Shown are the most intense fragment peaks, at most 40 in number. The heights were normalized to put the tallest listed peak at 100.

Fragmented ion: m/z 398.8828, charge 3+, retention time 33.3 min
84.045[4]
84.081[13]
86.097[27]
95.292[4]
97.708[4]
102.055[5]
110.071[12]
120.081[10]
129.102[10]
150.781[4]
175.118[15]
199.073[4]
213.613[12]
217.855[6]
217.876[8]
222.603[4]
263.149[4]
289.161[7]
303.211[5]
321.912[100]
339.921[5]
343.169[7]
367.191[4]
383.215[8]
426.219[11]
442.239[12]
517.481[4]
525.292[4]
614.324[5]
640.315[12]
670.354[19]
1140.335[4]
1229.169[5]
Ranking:
1. RGEVIDVHNR	0.99
Molecular formula: C49H83N19O16; Theoretical neutral mass: 1193.6265 Da; Error: +0.0 ppm; Intensity explained: 42%; Backbone bonds with an ion: 7 of 9; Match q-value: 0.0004; Organism: Mus musculus; Measured neutral mass: 1193.627 Da
Peak assignments:
- 84.045: imm(E-H2O)
- 86.097: imm(L/I)
- 102.055: imm(E)
- 110.071: imm(H)
- 175.118: y1
- 213.613: y3²⁺
- 263.149: y4²⁺
- 289.161: y2
- 343.169: b3
- 426.219: y3
- 442.239: b4
- 525.292: y4
- 640.315: y5
- 670.354: b6

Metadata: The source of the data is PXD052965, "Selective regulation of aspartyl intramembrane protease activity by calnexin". In terms of species, the sample is from Mus musculus. Experimental condition: material: testis; treatment: immunoprecipitation with anti-SPPL2c beads; extract: 0.5% DDM lysate, on-bead tryptic digest. The protease used was trypsin. Tandem mass spectra were obtained on Q Exactive HF.